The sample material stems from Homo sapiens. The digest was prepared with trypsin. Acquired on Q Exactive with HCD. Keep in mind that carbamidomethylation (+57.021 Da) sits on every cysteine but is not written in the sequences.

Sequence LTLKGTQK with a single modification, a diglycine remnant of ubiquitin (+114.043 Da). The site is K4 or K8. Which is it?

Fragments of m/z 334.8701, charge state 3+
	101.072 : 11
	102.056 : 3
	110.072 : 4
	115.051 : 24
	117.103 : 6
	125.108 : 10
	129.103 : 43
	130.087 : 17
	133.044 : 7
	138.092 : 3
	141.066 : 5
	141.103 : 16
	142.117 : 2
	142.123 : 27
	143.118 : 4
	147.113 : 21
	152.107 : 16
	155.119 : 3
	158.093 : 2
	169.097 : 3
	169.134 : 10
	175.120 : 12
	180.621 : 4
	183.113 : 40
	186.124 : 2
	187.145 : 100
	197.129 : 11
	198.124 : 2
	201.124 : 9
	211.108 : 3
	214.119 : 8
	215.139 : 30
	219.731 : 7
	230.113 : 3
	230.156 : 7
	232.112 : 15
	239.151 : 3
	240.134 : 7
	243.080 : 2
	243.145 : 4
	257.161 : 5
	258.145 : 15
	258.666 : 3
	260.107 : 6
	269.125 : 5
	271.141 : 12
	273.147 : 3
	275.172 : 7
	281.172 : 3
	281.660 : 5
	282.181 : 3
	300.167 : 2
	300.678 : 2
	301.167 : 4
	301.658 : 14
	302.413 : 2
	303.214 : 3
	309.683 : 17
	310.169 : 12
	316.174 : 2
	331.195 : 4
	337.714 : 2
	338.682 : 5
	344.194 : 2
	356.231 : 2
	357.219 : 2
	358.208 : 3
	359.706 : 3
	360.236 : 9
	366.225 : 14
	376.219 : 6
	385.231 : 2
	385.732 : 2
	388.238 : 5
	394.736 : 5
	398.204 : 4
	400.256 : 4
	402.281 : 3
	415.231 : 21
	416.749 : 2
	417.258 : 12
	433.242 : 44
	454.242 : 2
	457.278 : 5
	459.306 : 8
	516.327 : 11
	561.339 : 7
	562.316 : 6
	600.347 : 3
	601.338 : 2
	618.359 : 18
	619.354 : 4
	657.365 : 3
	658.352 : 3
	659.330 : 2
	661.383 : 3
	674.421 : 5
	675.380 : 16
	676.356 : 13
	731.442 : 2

Compatible with y1 at 147.113, y2 at 275.172 and y4 at 433.242: K4. Not compatible: K8. The peptide is LTLK[GG]GTQK, with the modification on K4.

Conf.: high
Peak labels:
101.072 → immonium Q
129.103 → y1-H2O
130.087 → y1-NH3
138.092 → y2^2
147.113 → y1
187.145 → a2
197.129 → b2-H2O
215.139 → b2
257.161 → y2-H2O
258.145 → y2-NH3
275.172 → y2
358.208 → y3-H2O
376.219 → y3
385.732 → y6-H2O^2
394.736 → y6^2
415.231 → y4-H2O
433.242 → y4
457.278 → internal TLK[GG]
657.365 → y5-H2O
658.352 → y5-NH3
675.380 → y5